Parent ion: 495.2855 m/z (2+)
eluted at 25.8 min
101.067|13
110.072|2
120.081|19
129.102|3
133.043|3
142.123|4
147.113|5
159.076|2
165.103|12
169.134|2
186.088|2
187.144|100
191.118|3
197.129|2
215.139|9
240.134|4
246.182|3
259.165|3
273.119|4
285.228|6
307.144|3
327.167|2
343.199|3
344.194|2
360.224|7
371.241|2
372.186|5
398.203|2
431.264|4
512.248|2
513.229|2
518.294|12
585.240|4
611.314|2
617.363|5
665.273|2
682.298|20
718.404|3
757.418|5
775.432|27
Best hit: TLGTVSANVK (confidence 0.99)
Modifications: none
Precursor error: +1.1 ppm
Share of listed intensity explained: 64%
Cleavages seen: 8 of 9
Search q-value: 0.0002
Source protein: Lipoprotein (TPE_2711, S6A292)
Location: 28-37
Order not fixed by the main ion series: T1-L2
Ion assignments:
101.067|13 none
110.072|2 none
120.081|19 none
129.102|3 y1-H2O
133.043|3 none
142.123|4 none
147.113|5 y1
159.076|2 internal-GT
165.103|12 none
169.134|2 none
186.088|2 internal-AN
187.144|100 a2
191.118|3 none
197.129|2 b2-H2O
215.139|9 b2
240.134|4 none
246.182|3 y2
259.165|3 none
273.119|4 internal-SAN
285.228|6 none
307.144|3 none
327.167|2 none
343.199|3 y3-NH3
344.194|2 none
360.224|7 y3
371.241|2 none
372.186|5 internal-VSAN
398.203|2 none
431.264|4 y4
512.248|2 none
513.229|2 none
518.294|12 y5
585.240|4 none
611.314|2 none
617.363|5 y6
665.273|2 none
682.298|20 none
718.404|3 y7
757.418|5 y8-H2O
775.432|27 y8

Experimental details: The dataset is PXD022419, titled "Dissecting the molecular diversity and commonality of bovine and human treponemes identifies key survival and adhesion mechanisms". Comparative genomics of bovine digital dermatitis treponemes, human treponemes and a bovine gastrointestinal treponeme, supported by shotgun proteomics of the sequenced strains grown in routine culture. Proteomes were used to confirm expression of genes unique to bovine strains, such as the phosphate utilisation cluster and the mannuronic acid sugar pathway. Sample details: organism: Treponema pedis; material: cell pellet. Peptides were produced with trypsin as the protease. The instrument was Q Exactive.